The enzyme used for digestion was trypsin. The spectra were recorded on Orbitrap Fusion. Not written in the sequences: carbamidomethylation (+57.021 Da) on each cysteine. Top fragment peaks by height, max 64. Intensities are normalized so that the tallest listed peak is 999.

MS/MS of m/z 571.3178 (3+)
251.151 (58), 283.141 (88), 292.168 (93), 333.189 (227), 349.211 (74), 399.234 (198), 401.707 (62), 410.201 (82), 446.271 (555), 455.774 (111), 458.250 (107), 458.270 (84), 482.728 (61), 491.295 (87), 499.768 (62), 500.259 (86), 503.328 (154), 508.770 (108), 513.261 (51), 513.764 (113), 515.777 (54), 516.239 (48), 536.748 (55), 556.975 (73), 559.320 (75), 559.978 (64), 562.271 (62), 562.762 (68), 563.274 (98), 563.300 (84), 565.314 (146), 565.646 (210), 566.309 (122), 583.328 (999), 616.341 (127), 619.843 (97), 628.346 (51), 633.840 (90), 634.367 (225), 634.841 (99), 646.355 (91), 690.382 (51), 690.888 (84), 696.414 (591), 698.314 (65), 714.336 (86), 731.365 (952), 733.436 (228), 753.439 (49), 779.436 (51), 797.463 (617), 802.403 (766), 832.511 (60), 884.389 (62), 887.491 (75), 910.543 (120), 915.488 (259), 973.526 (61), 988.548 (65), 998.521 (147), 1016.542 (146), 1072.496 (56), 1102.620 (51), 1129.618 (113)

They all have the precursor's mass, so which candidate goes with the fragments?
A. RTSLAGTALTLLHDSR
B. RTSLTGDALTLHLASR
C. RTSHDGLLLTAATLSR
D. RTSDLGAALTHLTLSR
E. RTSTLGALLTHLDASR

B
Matching b and y ions: 1 for A, 24 for B, 1 for C, 0 for D and 4 for E.

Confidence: 99%
Ion assignments: [(251.151, "internal LH"), (292.168, "y5++"), (333.189, "y3"), (399.234, "y7++"), (401.707, "b8++"), (446.271, "y4"), (455.774, "y8++"), (458.250, "b9++"), (458.270, "b4"), (491.295, "y9++"), (499.768, "b10-H2O++"), (500.259, "b10-NH3++"), (508.770, "b10++"), (559.320, "b5"), (565.314, "b11++"), (565.646, "p-NH3+++"), (566.309, "y5-NH3"), (583.328, "y5"), (616.341, "b6"), (633.840, "b12++"), (690.382, "b13++"), (690.888, "b13++ isotope"), (696.414, "y6"), (714.336, "b7-NH3"), (731.365, "b7"), (797.463, "y7"), (802.403, "b8"), (887.491, "a9"), (910.543, "y8"), (915.488, "b9"), (998.521, "b10-H2O"), (1016.542, "b10"), (1129.618, "b11")]